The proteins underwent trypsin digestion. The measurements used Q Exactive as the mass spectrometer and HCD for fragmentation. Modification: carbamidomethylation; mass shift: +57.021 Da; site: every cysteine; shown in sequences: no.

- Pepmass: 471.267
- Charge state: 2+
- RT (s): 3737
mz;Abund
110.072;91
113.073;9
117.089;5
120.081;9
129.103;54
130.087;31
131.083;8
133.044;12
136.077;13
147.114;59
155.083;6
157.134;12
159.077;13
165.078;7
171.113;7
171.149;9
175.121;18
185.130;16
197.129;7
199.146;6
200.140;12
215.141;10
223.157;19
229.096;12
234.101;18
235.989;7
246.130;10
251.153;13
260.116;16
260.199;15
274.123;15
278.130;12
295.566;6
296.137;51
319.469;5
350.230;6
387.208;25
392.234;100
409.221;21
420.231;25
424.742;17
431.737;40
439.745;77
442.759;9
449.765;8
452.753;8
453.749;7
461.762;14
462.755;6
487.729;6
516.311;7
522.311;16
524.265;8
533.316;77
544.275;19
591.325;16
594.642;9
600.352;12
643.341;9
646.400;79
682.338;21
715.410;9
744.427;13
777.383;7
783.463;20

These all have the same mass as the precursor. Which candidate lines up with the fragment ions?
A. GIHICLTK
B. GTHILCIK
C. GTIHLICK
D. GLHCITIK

Result: B, GTHILCIK. b and y ions matched to peaks: 3 for A, 13 for B, 9 for C and 5 for D.

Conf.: 99%
Fragment ions: 392.234 y6^2, 110.072 H immonium, 646.400 y5, 533.316 y4, 147.114 y1, 129.103 y1-H2O, 296.137 b3, 130.087 y1-NH3, 420.231 y3, 387.208 int. ILC, 409.221 b4, 682.338 b6, 783.463 y6, 223.157 int. HI-CO, 522.311 b5, 274.123 int. LC, 260.199 y2, 159.077 b2, 251.153 int. HI, 133.044 C(cam) immonium, 278.130 b3-H2O, 246.130 int. LC-CO, 442.759 y7^2, 131.083 a2, 524.265 int. HILC, 462.755 precursor-NH3^2